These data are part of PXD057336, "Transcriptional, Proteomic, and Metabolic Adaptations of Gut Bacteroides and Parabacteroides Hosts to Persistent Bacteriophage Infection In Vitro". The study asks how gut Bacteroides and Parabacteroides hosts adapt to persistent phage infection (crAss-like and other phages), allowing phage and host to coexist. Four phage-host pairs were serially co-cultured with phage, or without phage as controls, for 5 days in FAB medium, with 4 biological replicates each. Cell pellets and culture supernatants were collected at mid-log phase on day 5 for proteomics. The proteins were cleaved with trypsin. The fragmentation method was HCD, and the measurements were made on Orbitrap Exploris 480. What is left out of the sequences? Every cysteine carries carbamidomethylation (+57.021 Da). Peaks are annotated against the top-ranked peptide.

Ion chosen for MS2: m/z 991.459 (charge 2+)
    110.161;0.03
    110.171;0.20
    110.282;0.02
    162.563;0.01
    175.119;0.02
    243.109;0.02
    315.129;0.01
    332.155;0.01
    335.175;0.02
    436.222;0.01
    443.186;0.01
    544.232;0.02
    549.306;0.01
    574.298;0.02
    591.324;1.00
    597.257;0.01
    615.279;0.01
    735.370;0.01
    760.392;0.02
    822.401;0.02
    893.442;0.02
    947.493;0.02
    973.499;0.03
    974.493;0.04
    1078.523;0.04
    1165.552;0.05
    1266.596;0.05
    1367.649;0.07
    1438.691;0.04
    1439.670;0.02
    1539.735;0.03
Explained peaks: 335.175 [y3 +GMK]; 436.222 [y4 +T]; 549.306 [y5 +L]; 735.370 [y7 +GE]; 822.401 [y8 +S]; 893.442 [y9 +A]; 1078.523 [y11 +GQ]; 1165.552 [y12 +S]; 1266.596 [y13 +T]; 1367.649 [y14 +T]; 1438.691 [y15 +A]; 1539.735 [y16 +T]; 315.129 [b3 +AEN]; 443.186 [b4 +Q]; 544.232 [b5 +T]; 615.279 [b6 +A]; 597.257 [b6-18]
Best candidate: AENQTATTSGQASGELTGMK
Assignment confidence: confident
PTMs: none; Elemental formula: C78H132N24O34S; Calculated mass: 1980.9058 Da; Matched intensity: 24%; Bond coverage: 13 of 19; Order not fixed by the main ion series: A1-N3, G10-Q11, G14-E15, G18-K20